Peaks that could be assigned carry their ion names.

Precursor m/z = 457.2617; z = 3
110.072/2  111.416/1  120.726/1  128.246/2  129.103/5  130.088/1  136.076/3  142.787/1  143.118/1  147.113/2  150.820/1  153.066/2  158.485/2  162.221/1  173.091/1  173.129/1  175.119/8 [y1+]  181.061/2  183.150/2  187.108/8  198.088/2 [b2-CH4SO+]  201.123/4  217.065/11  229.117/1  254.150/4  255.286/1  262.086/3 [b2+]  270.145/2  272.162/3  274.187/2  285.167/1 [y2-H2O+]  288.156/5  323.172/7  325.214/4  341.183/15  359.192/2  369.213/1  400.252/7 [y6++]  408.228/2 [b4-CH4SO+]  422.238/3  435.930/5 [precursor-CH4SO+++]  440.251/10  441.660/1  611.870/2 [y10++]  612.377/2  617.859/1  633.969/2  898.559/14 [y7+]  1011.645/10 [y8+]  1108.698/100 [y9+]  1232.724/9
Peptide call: M(+15.99)NPIVINRLQR
P(correct): 99%
Matched intensity: 54%
Protein match: Ribonuclease 3 (rnc, P0A7Y2)
Position in protein: 1-11
Taxon: Escherichia coli

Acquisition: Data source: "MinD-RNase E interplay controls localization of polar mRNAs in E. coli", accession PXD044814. Organism: Escherichia coli. The protease here was trypsin. Acquisition was done on Q Exactive Plus. Note that fragments of known charge are reported as if singly charged.